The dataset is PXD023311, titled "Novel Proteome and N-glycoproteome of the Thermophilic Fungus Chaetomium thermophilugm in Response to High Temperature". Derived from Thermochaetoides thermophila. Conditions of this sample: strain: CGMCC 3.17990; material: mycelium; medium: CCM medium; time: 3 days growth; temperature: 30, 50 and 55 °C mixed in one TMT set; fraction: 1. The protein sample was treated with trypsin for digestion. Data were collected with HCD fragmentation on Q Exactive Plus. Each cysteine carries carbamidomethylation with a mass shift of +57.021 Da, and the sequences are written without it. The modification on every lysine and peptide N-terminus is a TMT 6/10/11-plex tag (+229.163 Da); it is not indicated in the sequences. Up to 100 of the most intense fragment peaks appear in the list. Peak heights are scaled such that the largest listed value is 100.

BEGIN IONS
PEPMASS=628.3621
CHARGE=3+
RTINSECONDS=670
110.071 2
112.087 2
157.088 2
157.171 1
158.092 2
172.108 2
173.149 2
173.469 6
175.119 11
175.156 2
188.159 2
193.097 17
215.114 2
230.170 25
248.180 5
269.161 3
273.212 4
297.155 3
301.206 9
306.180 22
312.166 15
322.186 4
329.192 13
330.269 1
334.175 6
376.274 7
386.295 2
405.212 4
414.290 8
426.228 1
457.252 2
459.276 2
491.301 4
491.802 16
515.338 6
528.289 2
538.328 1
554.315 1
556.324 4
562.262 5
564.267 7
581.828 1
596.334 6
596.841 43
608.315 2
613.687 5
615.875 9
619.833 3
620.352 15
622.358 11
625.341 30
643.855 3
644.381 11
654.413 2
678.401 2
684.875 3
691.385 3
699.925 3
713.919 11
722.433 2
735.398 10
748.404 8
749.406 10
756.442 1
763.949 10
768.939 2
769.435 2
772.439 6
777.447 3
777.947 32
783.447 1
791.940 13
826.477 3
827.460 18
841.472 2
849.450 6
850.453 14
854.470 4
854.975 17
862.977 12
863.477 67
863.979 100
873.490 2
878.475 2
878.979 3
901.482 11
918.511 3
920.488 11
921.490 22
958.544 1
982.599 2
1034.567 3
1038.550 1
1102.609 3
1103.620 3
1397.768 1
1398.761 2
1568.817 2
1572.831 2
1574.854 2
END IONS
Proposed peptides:
* ALTEQEKPAQPGR, almost certain, 99%
Molecular formula: C76[13C]8H141N21[15N]2O25
Precursor mass error: -1.8 ppm
Explained intensity: 36%
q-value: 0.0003
Source protein: Amino-acid acetyltransferase, mitochondrial (CTHT_0032970, G0S5H4)
Taxon: Chaetomium thermophilum
Fragment assignments:
imm R-NH3: 112.09
y(1)-NH3: 158.09
y(1): 175.12
y(2)-NH3: 215.11
intact tag: 230.17
a(1): 273.21
internal PAQ: 297.16
b(1): 301.21
y(3)-NH3: 312.17
y(3): 329.19
a(2): 386.30
b(2): 414.29
y(4): 457.25
y(7)++: 491.80
b(3): 515.34
y(5): 528.29
y(8)++: 556.32
y(6)-NH3: 608.32
y(9)++: 620.35
precursor-H2O+++: 622.36
y(6): 625.34
b(4): 644.38
internal KPAQ: 654.41
b(8)++: 678.40
y(10)++: 684.88
b(9)++: 713.92
y(11)++: 735.40
b(10)-H2O++: 768.94
b(10)-NH3++: 769.44
b(5): 772.44
b(10)++: 777.95
y(12)++: 791.94
b(11)++: 826.48
a(6): 873.49
b(6): 901.48
y(7): 982.60